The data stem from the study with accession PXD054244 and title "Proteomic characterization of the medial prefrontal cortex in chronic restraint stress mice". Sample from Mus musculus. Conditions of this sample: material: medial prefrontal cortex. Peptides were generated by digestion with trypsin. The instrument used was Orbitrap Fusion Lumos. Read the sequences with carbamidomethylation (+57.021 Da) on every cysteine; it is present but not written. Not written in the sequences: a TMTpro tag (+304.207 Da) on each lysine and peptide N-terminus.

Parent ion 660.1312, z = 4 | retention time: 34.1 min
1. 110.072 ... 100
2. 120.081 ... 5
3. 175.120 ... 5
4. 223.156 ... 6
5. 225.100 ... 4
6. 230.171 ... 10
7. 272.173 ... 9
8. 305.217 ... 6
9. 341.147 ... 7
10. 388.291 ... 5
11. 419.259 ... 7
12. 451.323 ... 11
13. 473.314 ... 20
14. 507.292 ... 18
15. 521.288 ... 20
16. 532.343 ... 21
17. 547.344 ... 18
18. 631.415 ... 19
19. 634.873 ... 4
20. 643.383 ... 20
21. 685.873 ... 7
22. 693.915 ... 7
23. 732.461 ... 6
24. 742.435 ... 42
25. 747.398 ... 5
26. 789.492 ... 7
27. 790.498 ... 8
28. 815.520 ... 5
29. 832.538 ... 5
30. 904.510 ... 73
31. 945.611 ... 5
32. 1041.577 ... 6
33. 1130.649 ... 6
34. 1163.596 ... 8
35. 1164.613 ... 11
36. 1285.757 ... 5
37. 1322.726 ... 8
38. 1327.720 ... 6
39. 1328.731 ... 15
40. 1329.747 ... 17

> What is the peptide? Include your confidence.
NLVTGDHIPTPQDLPQRK, very strong

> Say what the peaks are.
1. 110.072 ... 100 [Imm-H]
2. 120.081 ... 5 [unassigned]
3. 175.120 ... 5 [unassigned]
4. 223.156 ... 6 [unassigned]
5. 225.100 ... 4 [unassigned]
6. 230.171 ... 10 [unassigned]
7. 272.173 ... 9 [unassigned]
8. 305.217 ... 6 [cleaved tag]
9. 341.147 ... 7 [internal PQD]
10. 388.291 ... 5 [unassigned]
11. 419.259 ... 7 [b1]
12. 451.323 ... 11 [y1]
13. 473.314 ... 20 [y5(2+)]
14. 507.292 ... 18 [unassigned]
15. 521.288 ... 20 [b7(2+)]
16. 532.343 ... 21 [b2]
17. 547.344 ... 18 [unassigned]
18. 631.415 ... 19 [b3]
19. 634.873 ... 4 [y8-17(2+)]
20. 643.383 ... 20 [y8(2+)]
21. 685.873 ... 7 [unassigned]
22. 693.915 ... 7 [y9(2+)]
23. 732.461 ... 6 [b4]
24. 742.435 ... 42 [y10(2+)]
25. 747.398 ... 5 [unassigned]
26. 789.492 ... 7 [unassigned]
27. 790.498 ... 8 [unassigned]
28. 815.520 ... 5 [unassigned]
29. 832.538 ... 5 [y4]
30. 904.510 ... 73 [b6]
31. 945.611 ... 5 [y5]
32. 1041.577 ... 6 [b7]
33. 1130.649 ... 6 [unassigned]
34. 1163.596 ... 8 [unassigned]
35. 1164.613 ... 11 [unassigned]
36. 1285.757 ... 5 [y8]
37. 1322.726 ... 8 [unassigned]
38. 1327.720 ... 6 [unassigned]
39. 1328.731 ... 15 [unassigned]
40. 1329.747 ... 17 [unassigned]

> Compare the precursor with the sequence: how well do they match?
+2.3 ppm, based on a calculated m/z of 660.1297.

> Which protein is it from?
Alpha-endosulfine (Ensa, P60840), residues 90 to 107.